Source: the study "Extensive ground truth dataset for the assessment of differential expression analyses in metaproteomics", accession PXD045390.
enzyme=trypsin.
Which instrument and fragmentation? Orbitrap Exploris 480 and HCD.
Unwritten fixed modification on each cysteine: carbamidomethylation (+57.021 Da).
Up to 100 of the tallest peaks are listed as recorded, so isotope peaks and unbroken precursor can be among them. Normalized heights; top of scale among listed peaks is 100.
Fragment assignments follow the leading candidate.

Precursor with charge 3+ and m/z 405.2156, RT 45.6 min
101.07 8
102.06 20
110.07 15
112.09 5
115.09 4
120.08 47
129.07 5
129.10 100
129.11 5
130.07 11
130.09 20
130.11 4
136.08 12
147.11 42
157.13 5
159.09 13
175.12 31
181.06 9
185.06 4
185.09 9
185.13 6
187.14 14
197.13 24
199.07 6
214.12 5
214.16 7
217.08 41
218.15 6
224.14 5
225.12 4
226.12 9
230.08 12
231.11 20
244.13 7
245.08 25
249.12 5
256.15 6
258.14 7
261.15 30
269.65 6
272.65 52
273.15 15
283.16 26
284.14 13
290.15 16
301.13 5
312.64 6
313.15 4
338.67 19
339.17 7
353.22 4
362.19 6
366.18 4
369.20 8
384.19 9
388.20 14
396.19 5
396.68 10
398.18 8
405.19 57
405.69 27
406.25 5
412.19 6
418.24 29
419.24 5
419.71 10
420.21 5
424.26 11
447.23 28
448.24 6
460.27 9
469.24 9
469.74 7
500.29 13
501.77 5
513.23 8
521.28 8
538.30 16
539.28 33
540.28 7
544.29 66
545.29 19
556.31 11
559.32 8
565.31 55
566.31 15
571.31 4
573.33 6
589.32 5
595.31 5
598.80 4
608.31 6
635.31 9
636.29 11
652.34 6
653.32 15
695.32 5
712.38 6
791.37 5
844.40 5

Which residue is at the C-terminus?
K (lysine).

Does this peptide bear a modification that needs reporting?
Nope.

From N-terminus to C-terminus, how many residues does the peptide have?
Peptide length = 10 residues.

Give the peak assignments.
147.11: y1 +K, 261.15: y2 +N, 447.23: y3 +W, 544.29: y4 +P, 272.65: y4²⁺, 844.40: y7 +ADN, 556.31: b5, 129.10: y1-H2O, 130.09: y1-NH3, 244.13: y2-NH3, 224.14: b2-H2O, 225.12: b2-NH3, 353.22: b3-NH3, 424.26: b4-NH3, 538.30: b5-H2O, 539.28: b5-NH3, 269.65: b5-H2O²⁺, 652.34: b6-H2O, 653.32: b6-NH3, 101.07: a1, 214.16: a2, 398.18: NPW internal, 159.09: immonium W, 273.15: y4²⁺+i, 448.24: y3+i, 540.28: b5-NH3+i, 545.29: y4+i

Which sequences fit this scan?
#1 QLKADNPWNK | 99%

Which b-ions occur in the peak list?
b5.

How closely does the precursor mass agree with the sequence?
Computed m/z 405.2157, giving -0.1 ppm error.